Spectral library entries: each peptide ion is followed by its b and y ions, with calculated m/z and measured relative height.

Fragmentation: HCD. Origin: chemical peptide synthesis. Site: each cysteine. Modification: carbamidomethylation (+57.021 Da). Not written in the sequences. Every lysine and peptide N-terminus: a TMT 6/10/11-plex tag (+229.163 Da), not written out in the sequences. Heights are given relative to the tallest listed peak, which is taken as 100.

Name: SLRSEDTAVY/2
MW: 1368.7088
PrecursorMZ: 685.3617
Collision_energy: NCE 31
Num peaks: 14
182.081 11 y1+
281.150 9 y2+
317.202 1 b1+
401.735 6 b5++
430.286 1 b2+
459.248 76 b6++
509.772 20 b7++
545.291 84 b8++
594.825 100 b9++
917.489 7 b6+
1018.537 5 b7+
1053.521 2 y9+
1089.574 23 b8+
1188.642 6 b9+

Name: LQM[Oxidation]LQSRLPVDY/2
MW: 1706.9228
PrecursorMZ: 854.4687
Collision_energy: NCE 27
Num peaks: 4
343.254 6 b1+
493.229 6 y4+
706.418 12 b10++
763.932 100 b11++

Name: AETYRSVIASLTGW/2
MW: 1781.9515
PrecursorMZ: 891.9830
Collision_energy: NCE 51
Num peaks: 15
205.097 68 y1+
262.119 46 y2+
301.207 64 b1+
363.166 2 y3+
430.250 100 b2+
518.785 7 b7++
531.298 86 b3+
575.327 6 b8++
610.845 3 b9++
677.362 2 y12++
694.361 33 b4+
850.462 6 b5+
937.494 3 b6+
1036.562 5 b7+
1149.646 2 b8+

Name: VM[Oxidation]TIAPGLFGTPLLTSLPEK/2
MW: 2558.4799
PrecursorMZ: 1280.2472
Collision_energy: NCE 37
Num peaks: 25
329.239 19 b1+
376.276 27 y1+
476.274 8 b2+
505.318 2 y2+
577.322 19 b3+
602.371 100 y3+
690.406 26 b4+
715.455 15 y4+
761.443 33 b5+
802.487 14 y5+
851.503 5 y14++
900.029 1 y15++
903.535 12 y6+
915.517 3 b7+
1016.619 5 y7+
1028.601 5 b8+
1129.703 1 y8+
1175.670 3 b9+
1226.756 16 y9+
1232.691 2 b10+
1327.803 1 y10+
1333.739 4 b11+
1384.825 3 y11+
1531.893 2 y12+
1799.052 2 y15+

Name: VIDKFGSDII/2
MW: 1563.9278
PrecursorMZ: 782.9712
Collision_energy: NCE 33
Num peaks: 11
329.239 13 b1+
442.323 5 b2+
531.342 6 b5++
557.350 18 b3+
559.852 4 b6++
603.368 5 b7++
660.882 100 b8++
717.424 23 b9++
1008.593 7 y7+
1123.620 2 y8+
1236.704 4 y9+

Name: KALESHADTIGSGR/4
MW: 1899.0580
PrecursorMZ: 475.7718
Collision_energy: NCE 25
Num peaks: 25
175.119 6 y1+
232.140 2 y2+
245.143 2 y5++
294.218 1 b1++
295.666 2 y6++
319.172 4 y3+
329.736 1 b2++
375.566 45 b6+++
376.194 61 y4+
386.278 2 b3++
399.245 23 b7+++
437.587 100 b8+++
450.800 35 b4++
489.278 28 y5+
494.316 39 b5++
500.744 21 y10++
508.964 6 b10+++
527.972 4 b11+++
562.845 28 b6++
590.326 33 y6+
598.364 3 b7++
655.877 7 b8++
705.353 40 y7+
776.390 21 y8+
987.624 1 b5+

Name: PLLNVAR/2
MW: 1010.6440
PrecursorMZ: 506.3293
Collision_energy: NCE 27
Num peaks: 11
175.119 100 y1+
246.156 4 y2+
345.224 3 y3+
440.307 18 b2+
459.267 7 y4+
553.391 16 b3+
572.352 9 y5+
667.434 34 b4+
685.436 5 y6+
766.502 25 b5+
837.540 35 b6+

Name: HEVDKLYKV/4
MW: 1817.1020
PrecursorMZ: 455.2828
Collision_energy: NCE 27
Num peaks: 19
118.086 7 y1+
184.118 2 b1++
248.639 22 b2++
298.174 16 b3++
355.687 29 b4++
356.547 100 b5+++
367.229 18 b1+
394.241 66 b6+++
448.596 12 b7+++
475.344 72 y2+
496.272 21 b2+
534.316 50 b5++
554.878 18 y5++
567.682 16 b8+++
590.858 49 b6++
612.392 51 y6++
638.407 43 y3+
661.926 13 y7++
726.447 4 y8++

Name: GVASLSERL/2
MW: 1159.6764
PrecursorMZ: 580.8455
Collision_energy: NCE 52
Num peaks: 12
132.102 6 y1+
287.192 52 b1+
288.203 23 y2+
386.260 58 b2+
417.246 4 y3+
457.297 83 b3+
504.278 9 y4+
544.329 100 b4+
617.362 3 y5+
657.413 15 b5+
744.445 7 b6+
775.431 4 y7+

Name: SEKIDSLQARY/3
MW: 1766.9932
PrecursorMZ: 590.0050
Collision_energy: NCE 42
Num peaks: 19
182.081 8 y1+
317.202 8 b1+
338.182 10 y2+
402.255 10 b3++
409.219 6 y3+
446.245 12 b2+
458.797 11 b4++
516.310 100 b5++
537.278 9 y4+
559.827 68 b6++
616.369 28 b7++
650.362 8 y5+
661.885 3 y9++
680.398 25 b8++
715.916 18 b9++
726.406 20 y10++
737.394 76 y6+
852.421 11 y7+
965.505 6 y8+

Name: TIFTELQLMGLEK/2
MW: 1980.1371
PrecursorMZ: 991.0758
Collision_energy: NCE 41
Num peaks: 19
331.218 100 b1+
376.276 65 y1+
444.302 61 b2+
505.318 31 y2+
591.370 41 b3+
618.402 11 y3+
675.424 39 y4+
692.418 28 b4+
806.464 26 y5+
821.461 62 b5+
919.548 16 y6+
934.545 27 b6+
1047.607 5 y7+
1062.603 30 b7+
1160.691 4 y8+
1175.687 7 b8+
1289.734 3 y9+
1306.728 2 b9+
1537.850 3 y11+